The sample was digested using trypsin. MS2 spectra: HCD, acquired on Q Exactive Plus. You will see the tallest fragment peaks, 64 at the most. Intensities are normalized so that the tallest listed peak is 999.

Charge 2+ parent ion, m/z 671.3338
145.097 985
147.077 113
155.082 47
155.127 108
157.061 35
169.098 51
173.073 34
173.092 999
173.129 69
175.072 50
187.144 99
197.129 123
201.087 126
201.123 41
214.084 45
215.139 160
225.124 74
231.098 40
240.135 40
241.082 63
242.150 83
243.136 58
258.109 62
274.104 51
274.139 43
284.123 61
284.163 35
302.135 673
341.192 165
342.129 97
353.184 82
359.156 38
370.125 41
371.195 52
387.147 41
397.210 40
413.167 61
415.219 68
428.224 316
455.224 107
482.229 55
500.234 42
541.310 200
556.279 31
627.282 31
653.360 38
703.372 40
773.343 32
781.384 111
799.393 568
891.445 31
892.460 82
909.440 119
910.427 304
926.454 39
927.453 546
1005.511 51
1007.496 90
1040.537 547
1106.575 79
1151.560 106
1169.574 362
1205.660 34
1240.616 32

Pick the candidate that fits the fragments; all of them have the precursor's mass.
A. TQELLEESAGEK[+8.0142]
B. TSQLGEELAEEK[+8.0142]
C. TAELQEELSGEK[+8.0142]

Answer: C
Ion matches (b and y): 4 for A, 2 for B and 12 for C.

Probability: 99%
Ion assignments: [(145.097, "a2"), (155.082, "b2-H2O"), (155.127, "y1"), (173.092, "b2"), (173.129, "int LS-CO"), (201.087, "int AE"), (201.123, "int LS"), (215.139, "int EL-CO"), (225.124, "int EL-H2O"), (242.150, "int LQ"), (243.136, "int EL"), (258.109, "int QE"), (274.104, "int SGE"), (274.139, "a3"), (284.123, "b3-H2O"), (302.135, "b3"), (341.192, "y3"), (353.184, "int ELQ-H2O"), (371.195, "int ELQ"), (397.210, "b4-H2O"), (415.219, "b4"), (428.224, "y4"), (455.224, "y8-H2O++"), (500.234, "int ELQE"), (541.310, "y5"), (781.384, "y7-H2O"), (799.393, "y7"), (909.440, "y8-H2O"), (910.427, "y8-NH3"), (927.453, "y8"), (1040.537, "y9"), (1151.560, "y10-H2O"), (1169.574, "y10"), (1240.616, "y11")]